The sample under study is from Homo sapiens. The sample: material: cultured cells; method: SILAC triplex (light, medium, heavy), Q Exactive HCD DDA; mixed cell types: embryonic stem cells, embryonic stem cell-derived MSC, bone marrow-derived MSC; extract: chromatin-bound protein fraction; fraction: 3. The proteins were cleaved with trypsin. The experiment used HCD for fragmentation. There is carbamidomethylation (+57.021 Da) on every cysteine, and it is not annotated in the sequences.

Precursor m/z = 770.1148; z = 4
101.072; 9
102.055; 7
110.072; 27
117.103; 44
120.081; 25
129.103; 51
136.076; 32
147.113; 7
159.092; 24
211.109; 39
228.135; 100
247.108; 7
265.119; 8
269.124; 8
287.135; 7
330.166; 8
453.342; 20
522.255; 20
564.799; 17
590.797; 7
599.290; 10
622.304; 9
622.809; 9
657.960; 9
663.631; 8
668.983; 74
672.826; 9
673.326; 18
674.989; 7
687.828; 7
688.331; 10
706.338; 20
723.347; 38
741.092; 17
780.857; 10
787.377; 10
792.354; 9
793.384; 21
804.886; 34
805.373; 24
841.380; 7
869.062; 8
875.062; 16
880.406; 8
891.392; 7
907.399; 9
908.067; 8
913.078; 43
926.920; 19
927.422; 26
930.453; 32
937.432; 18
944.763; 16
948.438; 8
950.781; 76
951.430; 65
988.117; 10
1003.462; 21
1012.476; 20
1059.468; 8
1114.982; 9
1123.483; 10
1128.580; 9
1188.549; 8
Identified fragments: y1 (147.11), y7 (793.38), y8 (930.45), y10++ (590.80), y13++ (787.38), y15++ (880.41), y16++ (937.43), y19++ (1123.48), y23+++ (913.08), y24+++ (950.78), b2 (228.14), b12++ (688.33), y1-H2O (129.10), y19-NH3++ (1114.98), b2-NH3 (211.11), internal-IDT (330.17), immonium Q (101.07), immonium E (102.06), immonium H (110.07), immonium F (120.08), immonium Y (136.08)
Proposed peptides:
#1 VQIDTFKENENGEYTEHLHSASCQIK	low, 55%
#2 VQIDTFKQN[Deamidated]ENGEYTEHLHSASCQIK	very low, 25%
#3 VQIDTFKQNEN[Deamidated]GEYTEHLHSASCQIK	very low, 5%
#4 none of these	very low, 15%
Measured neutral mass: 3076.430 Da